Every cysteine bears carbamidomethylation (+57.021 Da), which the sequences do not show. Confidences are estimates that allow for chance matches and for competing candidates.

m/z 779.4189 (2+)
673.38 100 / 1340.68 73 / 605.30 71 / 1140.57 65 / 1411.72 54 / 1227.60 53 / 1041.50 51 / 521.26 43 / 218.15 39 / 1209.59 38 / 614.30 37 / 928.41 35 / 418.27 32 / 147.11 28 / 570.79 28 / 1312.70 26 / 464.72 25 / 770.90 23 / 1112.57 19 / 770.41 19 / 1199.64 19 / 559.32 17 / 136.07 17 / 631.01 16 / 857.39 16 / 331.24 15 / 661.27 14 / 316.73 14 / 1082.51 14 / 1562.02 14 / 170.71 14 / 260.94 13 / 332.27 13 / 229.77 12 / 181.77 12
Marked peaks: y1 = 147.11, y2 = 218.15, y3 = 331.24, y4 = 418.27, y10++ = 559.32, y12++ = 673.38, b7 = 857.39, b8 = 928.41, b8++ = 464.72, b9 = 1041.50, b9++ = 521.26, b10 = 1140.57, b10++ = 570.79, b11 = 1227.60, b11++ = 614.30, b12 = 1340.68, b13 = 1411.72, b11-H2O = 1209.59, b11-H2O++ = 605.30, a10 = 1112.57, p-H2O++ = 770.41, p-NH3++ = 770.90
Candidates:
1) PDLDRMEAIVSLAK - 99%
Modified residues: none
Monoisotopic mass: 1556.8232 Da
Precursor error: +0.0 ppm
Cleavages seen: 9 of 13
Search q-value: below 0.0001
Organism: Ferrimicrobium acidiphilum
Observed mass: 1556.823 Da

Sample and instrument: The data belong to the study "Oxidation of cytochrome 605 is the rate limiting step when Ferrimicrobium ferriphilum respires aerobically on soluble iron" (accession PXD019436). Taxonomy: Ferrimicrobium acidiphilum DSM 19497. Sample conditions: strain: DSM 19497; material: cells. The proteins were cleaved with trypsin. MS2 spectra: HCD, acquired on Orbitrap Fusion.